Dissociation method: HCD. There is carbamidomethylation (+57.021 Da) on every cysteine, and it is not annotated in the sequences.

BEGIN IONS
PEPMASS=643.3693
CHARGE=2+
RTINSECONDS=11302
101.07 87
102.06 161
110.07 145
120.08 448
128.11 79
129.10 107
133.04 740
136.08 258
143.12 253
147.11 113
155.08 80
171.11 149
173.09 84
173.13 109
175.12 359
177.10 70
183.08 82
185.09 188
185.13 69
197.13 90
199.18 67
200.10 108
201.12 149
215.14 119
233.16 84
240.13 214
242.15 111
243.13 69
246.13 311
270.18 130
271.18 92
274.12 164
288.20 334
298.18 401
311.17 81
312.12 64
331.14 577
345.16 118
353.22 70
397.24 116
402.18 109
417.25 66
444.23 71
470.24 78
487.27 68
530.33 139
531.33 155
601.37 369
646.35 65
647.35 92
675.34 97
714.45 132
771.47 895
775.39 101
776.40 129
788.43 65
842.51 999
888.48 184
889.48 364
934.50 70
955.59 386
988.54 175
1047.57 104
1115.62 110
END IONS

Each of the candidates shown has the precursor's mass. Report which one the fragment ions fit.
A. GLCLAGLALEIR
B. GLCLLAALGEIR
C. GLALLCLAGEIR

Answer: A
Ion matches (b and y): 13 for A, 9 for B and 6 for C.

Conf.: 99%
Fragment annotation: 102.06 is Imm-E, 133.04 is Imm-C(cam), 143.12 is a(2), 171.11 is b(2), 175.12 is y(1), 185.13 is int. LA, 215.14 is int. LE-CO, 242.15 is int. LAG, 243.13 is int. LE, 246.13 is int. LC-CO, 271.18 is y(2)-NH3, 274.12 is int. LC, 288.20 is y(2), 331.14 is b(3), 345.16 is int. CLA, 402.18 is int. CLAG, 417.25 is y(3), 444.23 is b(4), 530.33 is y(4), 601.37 is y(5), 714.45 is y(6), 771.47 is y(7), 842.51 is y(8), 955.59 is y(9), 1115.62 is y(10)